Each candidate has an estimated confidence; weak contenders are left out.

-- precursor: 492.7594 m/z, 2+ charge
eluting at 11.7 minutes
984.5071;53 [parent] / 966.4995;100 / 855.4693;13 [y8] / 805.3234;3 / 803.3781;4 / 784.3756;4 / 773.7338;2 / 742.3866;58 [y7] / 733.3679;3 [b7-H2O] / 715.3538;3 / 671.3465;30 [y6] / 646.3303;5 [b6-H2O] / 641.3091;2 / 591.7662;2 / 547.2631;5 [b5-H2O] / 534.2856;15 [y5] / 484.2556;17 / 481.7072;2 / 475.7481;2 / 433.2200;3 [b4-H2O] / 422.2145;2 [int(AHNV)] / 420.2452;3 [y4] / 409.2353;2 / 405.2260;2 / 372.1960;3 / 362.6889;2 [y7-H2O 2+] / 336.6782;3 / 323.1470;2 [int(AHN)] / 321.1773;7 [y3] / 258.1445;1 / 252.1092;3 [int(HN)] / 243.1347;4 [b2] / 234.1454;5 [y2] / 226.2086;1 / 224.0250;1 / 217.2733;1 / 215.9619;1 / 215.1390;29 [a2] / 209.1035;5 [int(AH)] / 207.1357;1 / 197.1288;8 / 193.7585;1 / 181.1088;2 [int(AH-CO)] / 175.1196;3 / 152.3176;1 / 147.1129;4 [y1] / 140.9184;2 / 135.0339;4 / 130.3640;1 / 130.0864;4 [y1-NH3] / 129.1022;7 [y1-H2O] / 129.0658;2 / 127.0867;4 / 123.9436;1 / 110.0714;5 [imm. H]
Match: EIAHNVSSK (99%)
Elemental formula: C41H69N13O15
Monoisotopic mass: 983.5036 Da
Precursor error: +0.6 ppm
Backbone bonds with an ion: 8 of 8
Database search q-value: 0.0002
From protein: Large ribosomal subunit protein eL32 (RPL32, P62910)
Protein positions: 98-106
Precursor neutral mass: 983.504 Da

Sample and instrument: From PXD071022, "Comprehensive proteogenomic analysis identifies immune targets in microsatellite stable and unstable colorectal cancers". Source species: Homo sapiens. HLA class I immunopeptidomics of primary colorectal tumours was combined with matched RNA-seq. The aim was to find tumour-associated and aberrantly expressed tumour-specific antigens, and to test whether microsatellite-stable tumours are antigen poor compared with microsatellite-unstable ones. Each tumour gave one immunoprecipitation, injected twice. The sample: material: primary tumor tissue (colon); clinical group: colorectal adenocarcinoma; extract: HLA class I peptides (W6/32 immunoprecipitation). Proteolytic digestion was not part of the sample preparation. Spectra from Orbitrap Ascend.